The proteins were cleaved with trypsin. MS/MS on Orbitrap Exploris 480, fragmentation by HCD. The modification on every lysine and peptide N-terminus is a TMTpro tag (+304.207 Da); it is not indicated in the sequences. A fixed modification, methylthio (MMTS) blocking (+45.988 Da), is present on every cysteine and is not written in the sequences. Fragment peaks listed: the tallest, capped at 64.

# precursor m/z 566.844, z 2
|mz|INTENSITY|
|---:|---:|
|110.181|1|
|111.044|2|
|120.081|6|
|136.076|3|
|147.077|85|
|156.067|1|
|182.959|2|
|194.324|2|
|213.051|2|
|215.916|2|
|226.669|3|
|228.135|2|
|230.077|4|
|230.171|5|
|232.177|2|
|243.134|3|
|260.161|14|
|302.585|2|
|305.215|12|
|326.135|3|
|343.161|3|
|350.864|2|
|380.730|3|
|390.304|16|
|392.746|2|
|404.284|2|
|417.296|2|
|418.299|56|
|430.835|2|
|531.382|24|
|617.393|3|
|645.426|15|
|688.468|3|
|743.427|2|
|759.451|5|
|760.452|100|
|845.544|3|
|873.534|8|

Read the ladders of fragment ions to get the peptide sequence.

Given a precursor m/z of 566.844 and a charge of 2+, the neutral mass equals 1131.673 Da.

The b series is read from the N-terminus and starts from a proton (1.007):
b1 418.299: +417.292 = L/I with the terminal +304.21
b2 531.382: +113.083 = L/I
b3 645.426: +114.044 = N
b4 760.452: +115.026 = D
b5 873.534: +113.082 = L/I
Between the last b ion and the whole peptide (MH+ - H2O): 241.14 = a gap that may be L/I + Q (this step gives no order)

That gives LLNDL[gap 241.14]; these steps do not settle the rest. L stands for leucine or isoleucine, which have the same mass.

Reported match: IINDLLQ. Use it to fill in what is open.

- LQ: calculated 241.143, observed 241.14
The whole peptide comes to 1131.682 Da, against 1131.673 measured.

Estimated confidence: 99%
Marked peaks:
147.08,y1
228.14,int IN
230.08,int ND
243.13,y2-17
260.16,y2
305.22,whole tag
343.16,int IND
390.30,a1
418.30,b1
531.38,b2
645.43,b3
743.43,b4-17
760.45,b4
845.54,a5
873.53,b5